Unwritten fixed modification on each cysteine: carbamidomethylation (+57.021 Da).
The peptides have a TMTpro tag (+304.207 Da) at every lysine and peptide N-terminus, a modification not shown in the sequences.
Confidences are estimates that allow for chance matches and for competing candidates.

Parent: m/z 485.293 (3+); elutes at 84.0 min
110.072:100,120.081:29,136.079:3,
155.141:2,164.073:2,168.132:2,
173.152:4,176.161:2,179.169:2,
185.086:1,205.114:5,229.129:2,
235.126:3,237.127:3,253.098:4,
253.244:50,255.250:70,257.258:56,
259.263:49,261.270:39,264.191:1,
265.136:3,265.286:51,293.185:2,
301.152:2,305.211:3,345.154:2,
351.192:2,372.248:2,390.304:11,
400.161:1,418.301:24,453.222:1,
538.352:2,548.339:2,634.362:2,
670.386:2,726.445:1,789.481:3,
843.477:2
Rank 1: LHDFVSK
ID confidence: 0.80
Other candidates: something else [0.20]
Labelled peaks: 110.072 = imm H, 120.081 = imm F, 390.304 = a1, 400.161 = int HDF, 418.301 = b1, 538.352 = y2, 670.386 = b3

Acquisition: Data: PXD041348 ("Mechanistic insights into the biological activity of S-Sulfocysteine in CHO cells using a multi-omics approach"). The sample was prepared from Cricetulus griseus. Sample conditions: run type: fraction series; strain: CHO-K1 GS; material: cells; extract: tryptic peptides, high pH reversed-phase fraction; fraction: fraction 3. Proteins were digested with trypsin. Tandem mass spectra were obtained on timsTOF Pro.